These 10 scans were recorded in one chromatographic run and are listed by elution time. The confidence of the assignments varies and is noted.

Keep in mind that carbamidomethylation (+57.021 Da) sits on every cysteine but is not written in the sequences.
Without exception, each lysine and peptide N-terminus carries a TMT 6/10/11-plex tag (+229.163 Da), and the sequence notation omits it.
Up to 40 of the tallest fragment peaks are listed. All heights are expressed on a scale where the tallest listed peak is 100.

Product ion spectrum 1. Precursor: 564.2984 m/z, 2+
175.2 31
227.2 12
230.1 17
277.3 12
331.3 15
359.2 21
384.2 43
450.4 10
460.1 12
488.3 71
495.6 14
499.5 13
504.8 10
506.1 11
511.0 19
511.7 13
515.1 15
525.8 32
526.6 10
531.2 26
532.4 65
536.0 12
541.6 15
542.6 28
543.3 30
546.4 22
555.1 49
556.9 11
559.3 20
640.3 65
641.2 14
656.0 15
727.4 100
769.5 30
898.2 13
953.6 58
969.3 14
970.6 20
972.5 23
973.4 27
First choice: EEAPAPER (very likely, 85%); other (long shot, 15%)
Bonds covered: 5 of 7
Ion assignments: 175.2: y1; 640.3: y6; 769.5: y7; 359.2: b1; 488.3: b2; 559.3: b3; 727.4: b5; 953.6: b7; 384.2: y3-NH3; 331.3: a1; 460.1: a2; 531.2: a3; 555.1: precursor-H2O++; 641.2: y6 iso1

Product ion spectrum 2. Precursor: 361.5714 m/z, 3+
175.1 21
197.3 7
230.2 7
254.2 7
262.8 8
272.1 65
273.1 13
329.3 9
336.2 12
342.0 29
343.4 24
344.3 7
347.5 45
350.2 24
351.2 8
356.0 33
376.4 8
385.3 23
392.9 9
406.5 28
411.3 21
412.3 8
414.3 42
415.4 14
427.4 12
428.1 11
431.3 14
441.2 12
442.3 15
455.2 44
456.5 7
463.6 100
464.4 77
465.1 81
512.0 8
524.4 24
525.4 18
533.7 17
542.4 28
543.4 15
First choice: IAQRLPR (toss-up, 40%); LAQRIPR (toss-up, 40%); other (long shot, 20%)
The I/L forms fit the peaks equally well.
Ion assignments, assuming the first: 175.1: y1; 272.1: y2; 385.3: y3; 343.4: b1; 414.3: b2; 542.4: b3; 406.5: b5++; 455.2: b6++; 254.2: y2-H2O; 524.4: b3-H2O or y4-NH3; 415.4: b2 iso1

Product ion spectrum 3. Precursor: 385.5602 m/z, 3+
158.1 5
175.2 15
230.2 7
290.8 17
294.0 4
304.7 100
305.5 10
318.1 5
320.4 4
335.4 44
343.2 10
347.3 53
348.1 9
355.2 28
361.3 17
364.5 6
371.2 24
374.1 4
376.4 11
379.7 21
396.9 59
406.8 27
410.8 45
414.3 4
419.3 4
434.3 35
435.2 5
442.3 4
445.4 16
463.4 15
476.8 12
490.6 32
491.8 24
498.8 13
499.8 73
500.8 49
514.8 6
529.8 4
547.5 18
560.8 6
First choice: none found

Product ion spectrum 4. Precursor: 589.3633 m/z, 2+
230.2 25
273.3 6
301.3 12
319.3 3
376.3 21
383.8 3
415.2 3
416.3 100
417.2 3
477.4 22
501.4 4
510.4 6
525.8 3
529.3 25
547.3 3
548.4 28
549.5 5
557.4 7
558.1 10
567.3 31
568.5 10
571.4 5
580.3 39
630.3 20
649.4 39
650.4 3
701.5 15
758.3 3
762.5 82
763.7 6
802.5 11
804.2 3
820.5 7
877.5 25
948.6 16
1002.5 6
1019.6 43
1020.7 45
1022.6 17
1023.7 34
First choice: ADLTATK (very likely, 95%)
Bonds covered: 6 of 6
Ion assignments: 376.3: y1; 477.4: y2; 548.4: y3; 649.4: y4; 762.5: y5; 877.5: y6; 301.3: b1; 416.3: b2; 529.3: b3; 630.3: b4; 701.5: b5; 802.5: b6; 273.3: a1; 501.4: a3; 580.3: precursor-H2O++; 417.2: b2 iso1; 549.5: y3 iso1; 650.4: y4 iso1

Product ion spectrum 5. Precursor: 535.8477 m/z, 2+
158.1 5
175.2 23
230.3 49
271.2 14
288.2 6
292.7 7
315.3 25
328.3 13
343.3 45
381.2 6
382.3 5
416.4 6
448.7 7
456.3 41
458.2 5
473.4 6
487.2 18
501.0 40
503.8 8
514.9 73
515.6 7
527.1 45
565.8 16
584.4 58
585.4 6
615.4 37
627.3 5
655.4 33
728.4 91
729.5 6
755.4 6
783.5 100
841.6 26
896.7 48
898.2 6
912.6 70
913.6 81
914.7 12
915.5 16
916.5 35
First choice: LLQAQLR (very likely, 95%)
Bonds covered: 6 of 6
Ion assignments: 175.2: y1; 288.2: y2; 416.4: y3; 487.2: y4; 615.4: y5; 728.4: y6; 343.3: b1; 456.3: b2; 584.4: b3; 655.4: b4; 783.5: b5; 896.7: b6; 158.1: y1-NH3; 271.2: y2-NH3; 315.3: a1; 527.1: precursor-H2O++; 585.4: b3 iso1; 729.5: y6 iso1

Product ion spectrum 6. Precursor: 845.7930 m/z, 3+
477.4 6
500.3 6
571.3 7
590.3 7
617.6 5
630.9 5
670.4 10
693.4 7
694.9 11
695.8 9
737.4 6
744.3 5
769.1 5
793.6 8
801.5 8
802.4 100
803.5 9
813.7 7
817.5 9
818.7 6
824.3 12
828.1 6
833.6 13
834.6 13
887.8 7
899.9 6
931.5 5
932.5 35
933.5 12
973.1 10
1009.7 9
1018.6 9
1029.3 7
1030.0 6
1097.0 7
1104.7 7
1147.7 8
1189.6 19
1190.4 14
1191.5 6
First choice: NGVAVFDGSAPGIGGSPLPGQRPR (very likely, 90%)
Bonds covered: 6 of 23
Ion assignments: 694.9: y14++; 802.4: y17++; 1018.6: y21++; 500.3: b3; 571.3: b4; 670.4: b5; 817.5: b6; 932.5: b7; 1147.7: b10; 693.4: y6-NH3; 1009.7: y21-H2O++

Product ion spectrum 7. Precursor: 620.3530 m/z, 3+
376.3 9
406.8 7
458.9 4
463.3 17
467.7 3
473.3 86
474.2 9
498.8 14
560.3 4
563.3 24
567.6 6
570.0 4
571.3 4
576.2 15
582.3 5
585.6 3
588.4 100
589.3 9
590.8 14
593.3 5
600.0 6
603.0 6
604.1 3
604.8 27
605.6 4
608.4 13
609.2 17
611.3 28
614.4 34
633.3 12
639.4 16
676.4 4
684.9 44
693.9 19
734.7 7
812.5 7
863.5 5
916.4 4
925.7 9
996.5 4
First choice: not identified

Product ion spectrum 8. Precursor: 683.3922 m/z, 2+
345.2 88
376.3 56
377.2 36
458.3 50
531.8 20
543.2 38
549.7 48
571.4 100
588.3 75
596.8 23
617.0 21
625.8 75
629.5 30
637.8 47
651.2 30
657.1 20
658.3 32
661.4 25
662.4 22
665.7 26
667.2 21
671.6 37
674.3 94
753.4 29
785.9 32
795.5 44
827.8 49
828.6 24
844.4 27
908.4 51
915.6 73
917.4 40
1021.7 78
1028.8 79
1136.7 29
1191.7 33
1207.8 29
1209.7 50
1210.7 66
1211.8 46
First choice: DLLLCALYR (very likely, 95%)
Bonds covered: 7 of 8
Ion assignments: 795.5: y6; 908.4: y7; 1021.7: y8; 345.2: b1; 458.3: b2; 571.4: b3; 844.4: b5; 915.6: b6; 1028.8: b7; 1191.7: b8; 674.3: precursor-H2O++

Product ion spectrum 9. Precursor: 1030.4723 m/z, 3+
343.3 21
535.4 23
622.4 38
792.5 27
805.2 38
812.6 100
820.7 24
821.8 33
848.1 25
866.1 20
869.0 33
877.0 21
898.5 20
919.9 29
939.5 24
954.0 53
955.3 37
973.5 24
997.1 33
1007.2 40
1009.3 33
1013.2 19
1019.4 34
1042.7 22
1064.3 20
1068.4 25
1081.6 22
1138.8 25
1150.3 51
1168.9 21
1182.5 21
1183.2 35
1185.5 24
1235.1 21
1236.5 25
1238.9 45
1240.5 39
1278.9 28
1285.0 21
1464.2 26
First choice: QSTCVFNGIDFGDYWDYAVSSLCR (very likely, 90%)
Bonds covered: 6 of 23
Ion assignments: 622.4: y5; 792.5: y7; 955.3: y8; 805.2: b5; 1236.5: b9; 1068.4: b16++; 1185.5: b18++

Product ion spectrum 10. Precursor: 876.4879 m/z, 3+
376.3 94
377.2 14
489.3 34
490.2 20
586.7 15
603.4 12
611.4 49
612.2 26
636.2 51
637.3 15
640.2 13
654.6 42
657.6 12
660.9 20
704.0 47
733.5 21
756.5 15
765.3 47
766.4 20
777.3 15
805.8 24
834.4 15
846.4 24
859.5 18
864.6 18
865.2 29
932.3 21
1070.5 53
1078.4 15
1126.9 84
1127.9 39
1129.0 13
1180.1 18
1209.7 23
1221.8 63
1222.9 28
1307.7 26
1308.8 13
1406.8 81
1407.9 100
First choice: unassigned

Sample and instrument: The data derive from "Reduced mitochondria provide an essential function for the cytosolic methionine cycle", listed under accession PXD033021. Species sampled: Paratrimastix pyriformis. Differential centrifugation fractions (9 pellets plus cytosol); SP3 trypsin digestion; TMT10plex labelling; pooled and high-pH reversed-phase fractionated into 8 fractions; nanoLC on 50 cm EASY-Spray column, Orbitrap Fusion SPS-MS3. Experimental condition: material: cells; tmt channels: differential centrifugation subcellular fractions (LOPIT). Protein digestion was performed with trypsin. How were the spectra acquired? On Orbitrap Fusion, using CID. Fragment masses are of low resolution, good to about 0.5 m/z.